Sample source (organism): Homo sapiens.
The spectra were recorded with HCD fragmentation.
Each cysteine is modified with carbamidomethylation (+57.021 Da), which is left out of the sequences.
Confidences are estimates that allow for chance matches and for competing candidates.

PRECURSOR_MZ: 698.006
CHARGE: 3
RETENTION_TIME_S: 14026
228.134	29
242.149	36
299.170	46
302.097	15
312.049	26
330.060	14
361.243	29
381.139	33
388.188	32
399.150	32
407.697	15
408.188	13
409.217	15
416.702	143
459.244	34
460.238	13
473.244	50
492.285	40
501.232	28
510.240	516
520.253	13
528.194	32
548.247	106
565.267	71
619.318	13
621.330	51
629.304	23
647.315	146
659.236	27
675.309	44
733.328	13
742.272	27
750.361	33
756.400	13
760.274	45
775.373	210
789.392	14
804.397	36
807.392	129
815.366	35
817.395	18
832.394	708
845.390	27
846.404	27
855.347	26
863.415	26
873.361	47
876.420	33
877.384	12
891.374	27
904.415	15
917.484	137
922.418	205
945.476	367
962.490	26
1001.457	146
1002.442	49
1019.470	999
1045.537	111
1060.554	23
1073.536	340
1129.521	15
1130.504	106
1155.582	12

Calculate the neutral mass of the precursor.
Using (m/z − 1.00728) × 3, the mass is 2090.996 Da.

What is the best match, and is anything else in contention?
DRFEVQGLQPN(deam)GEEMTLK (confidence 99%)

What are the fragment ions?
- VQ internal, 228.134
- LQ internal, 242.149
- QGL internal, 299.170
- N(deam)GE internal, 302.097
- y3, 361.243
- b6^2, 388.188
- PN(deam)GE internal, 399.150
- b7-H2O^2, 407.697
- b7-NH3^2, 408.188
- b7^2, 416.702
- b8^2, 473.244
- y4, 492.285
- y9-H2O^2, 501.232
- y9^2, 510.240
- a4, 520.253
- PN(deam)GEE internal, 528.194
- b4, 548.247
- y10-H2O^2, 565.267
- a5, 619.318
- y5, 621.330
- b5-H2O, 629.304
- b5, 647.315
- PN(deam)GEEM internal, 659.236
- b6, 775.373
- a7, 804.397
- y7, 807.392
- b7-NH3, 815.366
- b7, 832.394
- y8-H2O, 904.415
- a8, 917.484
- y8, 922.418
- b8, 945.476
- y9-H2O, 1001.457
- y9-NH3, 1002.442
- y9, 1019.470
- a9, 1045.537
- b9, 1073.536
- y10-H2O, 1129.521
- y10-NH3, 1130.504

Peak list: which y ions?
y3, y4, y5, y7, y8 and y9.

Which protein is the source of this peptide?
Ubiquitin-like modifier-activating enzyme 1 (UBA1, P22314), residues 956 to 973.

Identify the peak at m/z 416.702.
That peak, m/z 416.702, is b7^2: the first 7 residues (DRFEVQG), charge 2+.